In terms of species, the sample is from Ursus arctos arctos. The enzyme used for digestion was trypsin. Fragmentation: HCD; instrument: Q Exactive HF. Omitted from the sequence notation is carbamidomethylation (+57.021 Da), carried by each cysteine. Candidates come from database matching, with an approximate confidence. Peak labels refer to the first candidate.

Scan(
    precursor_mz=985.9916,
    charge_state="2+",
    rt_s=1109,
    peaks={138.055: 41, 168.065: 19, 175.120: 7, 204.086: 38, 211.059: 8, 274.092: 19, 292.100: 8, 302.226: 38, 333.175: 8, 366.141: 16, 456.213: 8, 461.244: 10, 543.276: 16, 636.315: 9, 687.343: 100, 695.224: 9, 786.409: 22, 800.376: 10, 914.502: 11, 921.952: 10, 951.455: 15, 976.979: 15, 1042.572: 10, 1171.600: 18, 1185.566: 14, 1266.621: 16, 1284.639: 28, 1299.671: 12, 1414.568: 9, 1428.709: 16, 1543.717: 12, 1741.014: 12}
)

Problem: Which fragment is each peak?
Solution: {"y1": 175.12, "y4": 461.24, "y6": 687.34, "y7": 786.41, "y8": 914.50, "y9": 1042.57, "y10": 1171.60, "y12": 1299.67, "y13": 1428.71, "y14": 1543.72, "y17 2+": 921.95, "b5": 543.28, "b8": 800.38, "b11": 1185.57, "b12": 1284.64, "b9-H2O 2+": 456.21, "b12-H2O": 1266.62, "prec-H2O 2+": 976.98}

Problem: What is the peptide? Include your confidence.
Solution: KAVEDEGAEQKVPEATNR, near certain

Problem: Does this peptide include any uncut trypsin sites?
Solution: Missed sites: 2, after K1 and K11.

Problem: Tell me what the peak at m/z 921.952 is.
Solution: That's y17 2+ at m/z 921.952, in other words the last 17 residues (AVEDEGAEQKVPEATNR), charge 2+.